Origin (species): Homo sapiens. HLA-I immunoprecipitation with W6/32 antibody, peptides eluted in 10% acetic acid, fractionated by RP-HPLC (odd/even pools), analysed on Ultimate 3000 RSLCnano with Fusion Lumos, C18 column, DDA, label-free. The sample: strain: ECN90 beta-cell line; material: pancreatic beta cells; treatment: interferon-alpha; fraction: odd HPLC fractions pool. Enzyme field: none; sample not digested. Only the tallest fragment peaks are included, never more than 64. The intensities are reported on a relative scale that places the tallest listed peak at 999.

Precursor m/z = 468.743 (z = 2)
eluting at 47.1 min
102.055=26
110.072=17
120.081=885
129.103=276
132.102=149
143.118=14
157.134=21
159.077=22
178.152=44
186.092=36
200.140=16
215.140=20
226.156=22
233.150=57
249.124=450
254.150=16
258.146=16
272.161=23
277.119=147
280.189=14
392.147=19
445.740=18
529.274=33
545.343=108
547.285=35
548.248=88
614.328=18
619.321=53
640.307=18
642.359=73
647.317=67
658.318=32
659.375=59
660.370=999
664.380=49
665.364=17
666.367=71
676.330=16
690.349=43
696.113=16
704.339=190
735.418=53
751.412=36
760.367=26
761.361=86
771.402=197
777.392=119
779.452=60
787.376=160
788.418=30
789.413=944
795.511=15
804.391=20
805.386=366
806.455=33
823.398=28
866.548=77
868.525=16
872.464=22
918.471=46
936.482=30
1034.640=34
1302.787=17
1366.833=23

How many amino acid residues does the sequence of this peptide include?
Peptide length = 8 residues.

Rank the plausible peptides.
FEDRVGTI 99%

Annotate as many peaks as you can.
102.06 (immonium E) | 120.08 (immonium F) | 132.10 (y(1)) | 159.08 (internal-GT) | 215.14 (y(2)-H2O) | 233.15 (y(2)) | 249.12 (a(2)) | 258.15 (internal-VGT) | 272.16 (y(3)-H2O) | 277.12 (b(2)) | 392.15 (b(3)) | 545.34 (y(5)) | 548.25 (b(4)) | 619.32 (a(5)) | 642.36 (y(6)-H2O) | 647.32 (b(5)) | 660.37 (y(6)) | 704.34 (b(6)) | 771.40 (y(7)-H2O) | 777.39 (a(7)) | 787.38 (b(7)-H2O) | 789.41 (y(7)) | 805.39 (b(7)) | 936.48 (p)

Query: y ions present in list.
y1, y2, y5, y6 and y7.

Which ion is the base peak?
It is y(6) at m/z 660.370: the last 6 residues (DRVGTI), charge 1+.

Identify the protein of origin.
Tumor protein D54 (TPD52L2, O43399), residues 167 to 174.